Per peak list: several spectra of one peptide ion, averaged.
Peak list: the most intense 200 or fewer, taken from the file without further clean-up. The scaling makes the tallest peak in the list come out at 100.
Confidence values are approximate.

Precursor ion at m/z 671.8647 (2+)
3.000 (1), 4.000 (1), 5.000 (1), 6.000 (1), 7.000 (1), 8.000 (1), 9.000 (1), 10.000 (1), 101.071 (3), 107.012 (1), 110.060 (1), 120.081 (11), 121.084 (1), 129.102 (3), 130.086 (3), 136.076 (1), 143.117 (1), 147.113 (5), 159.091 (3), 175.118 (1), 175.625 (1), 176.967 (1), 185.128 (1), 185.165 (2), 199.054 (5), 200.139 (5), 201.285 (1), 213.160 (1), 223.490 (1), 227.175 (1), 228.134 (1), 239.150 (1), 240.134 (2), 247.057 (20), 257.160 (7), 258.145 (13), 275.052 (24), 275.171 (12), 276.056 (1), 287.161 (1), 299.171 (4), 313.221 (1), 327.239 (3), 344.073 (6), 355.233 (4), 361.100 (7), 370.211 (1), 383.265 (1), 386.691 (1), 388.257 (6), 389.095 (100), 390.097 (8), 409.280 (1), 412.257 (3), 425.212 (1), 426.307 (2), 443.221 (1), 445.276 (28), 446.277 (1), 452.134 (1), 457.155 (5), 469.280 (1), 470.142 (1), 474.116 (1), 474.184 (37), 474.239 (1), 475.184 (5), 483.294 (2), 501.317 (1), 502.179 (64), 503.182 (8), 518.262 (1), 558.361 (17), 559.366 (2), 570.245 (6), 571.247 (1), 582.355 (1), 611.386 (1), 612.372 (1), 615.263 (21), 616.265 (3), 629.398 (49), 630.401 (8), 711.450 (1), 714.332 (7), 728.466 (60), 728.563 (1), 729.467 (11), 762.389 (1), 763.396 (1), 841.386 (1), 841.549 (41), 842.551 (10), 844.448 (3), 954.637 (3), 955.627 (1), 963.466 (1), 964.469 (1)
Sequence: C[Pyro-carbamidomethyl]MNLLVALGLQK (firm)
Modifications: cyclised carbamidomethylation on C1 | Cleavages seen: 10 of 11 | Protein match: NADP-dependent malic enzyme (maeB, P76558) | Residues: 202-213 | Species: Escherichia coli
Fragment matches:
| m/z | ion |
|---|---|
| 101.071 | Imm-Q |
| 129.102 | y1-H2O |
| 130.086 | y1-NH3 |
| 147.113 | y1 |
| 185.128 | internal-AL |
| 185.165 | internal-LV-CO |
| 200.139 | internal-NL-CO |
| 213.160 | internal-LV |
| 227.175 | internal-LL |
| 228.134 | internal-NL |
| 247.057 | a2 |
| 257.160 | y2-H2O |
| 258.145 | y2-NH3 |
| 275.052 | b2 |
| 275.171 | y2 |
| 276.056 | b2 M+1 |
| 299.171 | internal-GLQ |
| 355.233 | internal-ALGL |
| 361.100 | a3 |
| 388.257 | y3 |
| 389.095 | b3 |
| 390.097 | b3 M+1 |
| 412.257 | internal-LGLQ |
| 445.276 | y4 |
| 446.277 | y4 M+1 |
| 474.184 | a4 |
| 475.184 | a4 M+1 |
| 502.179 | b4 |
| 503.182 | b4 M+1 |
| 558.361 | y5 |
| 559.366 | y5 M+1 |
| 612.372 | y6-NH3 |
| 615.263 | b5 |
| 616.265 | b5 M+1 |
| 629.398 | y6 |
| 630.401 | y6 M+1 |
| 714.332 | b6 |
| 728.466 | y7 |
| 729.467 | y7 M+1 |
| 841.549 | y8 |
| 842.551 | y8 M+1 |
| 954.637 | y9 |
| 955.627 | y9 M+1 |

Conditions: The sample was taken from Escherichia coli. Fragmentation technique: HCD.